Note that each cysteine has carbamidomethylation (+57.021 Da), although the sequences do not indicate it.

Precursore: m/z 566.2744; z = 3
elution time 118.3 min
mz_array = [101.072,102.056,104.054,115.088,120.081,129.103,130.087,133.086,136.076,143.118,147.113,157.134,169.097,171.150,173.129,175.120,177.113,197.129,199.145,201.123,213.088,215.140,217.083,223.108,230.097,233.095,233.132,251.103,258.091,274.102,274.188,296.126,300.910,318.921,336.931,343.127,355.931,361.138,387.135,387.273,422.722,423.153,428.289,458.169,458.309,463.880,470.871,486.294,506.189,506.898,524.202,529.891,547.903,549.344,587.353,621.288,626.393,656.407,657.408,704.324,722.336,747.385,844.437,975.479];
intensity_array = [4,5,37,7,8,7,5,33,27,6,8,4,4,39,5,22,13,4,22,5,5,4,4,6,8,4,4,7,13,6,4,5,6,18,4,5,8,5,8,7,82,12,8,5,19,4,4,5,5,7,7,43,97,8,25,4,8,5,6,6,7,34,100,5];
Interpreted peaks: 175.12 y1 +R | 274.19 y2 +V | 387.27 y3 +L | 458.31 y4 +A | 587.35 y5 +E | 747.39 y6 +C | 844.44 y7 +P | 422.72 y7(2+) | 975.48 y8 +M | 199.15 b2 +VV | 621.29 b6 | 722.34 b7 +T | 704.32 b7-H2O | 171.15 a2 | 217.08 int DT | 223.11 int YS-CO | 230.10 int PC-CO | 233.10 int TM | 251.10 int YS | 258.09 int PC | 274.10 int GDT | 361.14 int SGDT | 387.14 int PCE | 423.15 int YSGD | 458.17 int PCEA | 102.06 Imm-E | 104.05 Imm-M | 136.08 Imm-Y
Proposed sequence: VVYSGDTMPCEALVR - near certain
Mods: only the fixed ones; Monoisotopic mass: 1695.7960 Da; Organism: Homo sapiens; Order not shown by the fragments: Y3-D6

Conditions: The sample is from Homo sapiens. The sample was digested using trypsin. Ion dissociation was performed by HCD.